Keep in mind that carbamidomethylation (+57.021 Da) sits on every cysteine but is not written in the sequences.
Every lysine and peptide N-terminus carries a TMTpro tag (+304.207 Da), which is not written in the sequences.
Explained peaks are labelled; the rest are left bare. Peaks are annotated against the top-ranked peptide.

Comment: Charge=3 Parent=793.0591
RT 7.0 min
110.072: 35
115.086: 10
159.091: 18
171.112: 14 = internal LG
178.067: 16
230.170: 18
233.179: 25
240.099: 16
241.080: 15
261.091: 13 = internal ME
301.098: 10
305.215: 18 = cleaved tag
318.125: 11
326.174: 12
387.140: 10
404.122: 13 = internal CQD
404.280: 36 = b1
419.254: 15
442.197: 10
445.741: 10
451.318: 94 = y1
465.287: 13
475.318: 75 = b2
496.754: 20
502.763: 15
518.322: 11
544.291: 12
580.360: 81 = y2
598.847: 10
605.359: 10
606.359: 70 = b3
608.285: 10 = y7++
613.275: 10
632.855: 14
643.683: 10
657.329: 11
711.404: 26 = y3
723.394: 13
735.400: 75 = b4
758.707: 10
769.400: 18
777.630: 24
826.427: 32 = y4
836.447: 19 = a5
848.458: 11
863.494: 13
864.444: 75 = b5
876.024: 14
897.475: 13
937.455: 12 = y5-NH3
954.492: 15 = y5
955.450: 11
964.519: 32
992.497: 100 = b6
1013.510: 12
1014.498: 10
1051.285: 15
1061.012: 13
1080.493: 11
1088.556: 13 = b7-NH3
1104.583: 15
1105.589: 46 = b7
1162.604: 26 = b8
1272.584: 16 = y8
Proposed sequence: VAMEEQLGTCQDMEK (very strong)
Error: -2.8 ppm
Cleavages seen: 13 of 14
Stretches of unproven order: T9-C10

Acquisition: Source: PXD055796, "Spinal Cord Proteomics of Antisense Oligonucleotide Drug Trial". The sample was prepared from Homo sapiens. Experimental condition: run type: fraction series; material: spinal cord tissue; extract: high-pH reversed-phase peptide fraction; fraction: 55. Proteins were subjected to digestion with trypsin. Run on Orbitrap Astral, fragmented with HCD.